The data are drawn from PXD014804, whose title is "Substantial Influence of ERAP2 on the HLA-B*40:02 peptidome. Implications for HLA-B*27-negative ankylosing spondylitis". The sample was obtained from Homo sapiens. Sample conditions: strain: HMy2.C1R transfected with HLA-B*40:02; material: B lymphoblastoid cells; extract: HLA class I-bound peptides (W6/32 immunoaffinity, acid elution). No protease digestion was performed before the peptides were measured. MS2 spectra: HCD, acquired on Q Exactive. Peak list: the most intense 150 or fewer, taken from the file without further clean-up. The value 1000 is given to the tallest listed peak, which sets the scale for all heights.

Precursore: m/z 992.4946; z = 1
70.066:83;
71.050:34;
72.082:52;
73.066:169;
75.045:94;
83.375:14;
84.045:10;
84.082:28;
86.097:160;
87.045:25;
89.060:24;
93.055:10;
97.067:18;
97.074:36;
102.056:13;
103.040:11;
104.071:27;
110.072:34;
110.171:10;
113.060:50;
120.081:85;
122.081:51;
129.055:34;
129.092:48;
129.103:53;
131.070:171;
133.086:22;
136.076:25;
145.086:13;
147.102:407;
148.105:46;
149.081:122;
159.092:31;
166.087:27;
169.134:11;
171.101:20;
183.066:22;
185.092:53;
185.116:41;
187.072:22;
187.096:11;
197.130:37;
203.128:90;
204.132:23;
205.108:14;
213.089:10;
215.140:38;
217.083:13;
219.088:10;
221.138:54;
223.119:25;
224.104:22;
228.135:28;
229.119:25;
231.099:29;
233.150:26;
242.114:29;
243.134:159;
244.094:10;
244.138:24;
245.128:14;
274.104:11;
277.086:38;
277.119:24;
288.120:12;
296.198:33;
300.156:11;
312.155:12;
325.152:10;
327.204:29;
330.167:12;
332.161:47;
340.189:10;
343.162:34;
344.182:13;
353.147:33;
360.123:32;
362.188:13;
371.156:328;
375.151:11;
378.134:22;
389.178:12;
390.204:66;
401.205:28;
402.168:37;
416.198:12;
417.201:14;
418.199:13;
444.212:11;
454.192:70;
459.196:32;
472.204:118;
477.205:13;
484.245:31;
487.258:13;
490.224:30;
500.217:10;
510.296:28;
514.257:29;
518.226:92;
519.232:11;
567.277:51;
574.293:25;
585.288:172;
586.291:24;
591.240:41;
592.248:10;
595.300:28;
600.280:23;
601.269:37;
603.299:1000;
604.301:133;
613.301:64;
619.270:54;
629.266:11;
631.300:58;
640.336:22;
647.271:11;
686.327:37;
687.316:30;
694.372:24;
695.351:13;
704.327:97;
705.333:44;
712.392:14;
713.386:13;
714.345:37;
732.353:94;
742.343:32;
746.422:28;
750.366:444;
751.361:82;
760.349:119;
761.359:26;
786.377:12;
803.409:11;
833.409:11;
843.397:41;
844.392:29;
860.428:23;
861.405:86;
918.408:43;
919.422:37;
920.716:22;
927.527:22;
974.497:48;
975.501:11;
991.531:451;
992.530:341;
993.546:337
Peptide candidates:
1. LEFPSGETI, 99%
PTMs: none
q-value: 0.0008
From protein: SEC23-interacting protein (SEC23IP, Q9Y6Y8)
Position in protein: 383-391
Species: Homo sapiens
Residues the ladder does not order: L1-E2
Fragment assignments: 233.150: y2, 362.188: y3, 603.299: y6, 750.366: y7, 243.134: b2, 390.204: b3, 487.258: b4, 574.293: b5, 631.300: b6, 760.349: b7, 861.405: b8, 344.182: y3-H2O, 401.205: y4-H2O, 585.288: y6-H2O, 732.353: y7-H2O, 613.301: b6-H2O, 742.343: b7-H2O, 843.397: b8-H2O, 215.140: a2, 833.409: a8, 974.497: parent-H2O, 185.092: internal PS, 187.072: internal GE, 213.089: internal ET-H2O, 224.104: internal PSG-H2O, 231.099: internal ET, 242.114: internal PSG, 245.128: internal FP, 274.104: internal SGE, 277.119: internal EF, 288.120: internal GET, 332.161: internal FPS, 371.156: internal PSGE, 375.151: internal SGET, 472.204: internal PSGET, 70.066: P immonium, 84.045: E-H2O immonium, 86.097: L/I immonium, 102.056: E immonium, 120.081: F immonium, 244.138: b2 13C, 586.291: y6-H2O 13C, 604.301: y6 13C, 761.359: b7 13C, 975.501: parent-H2O 13C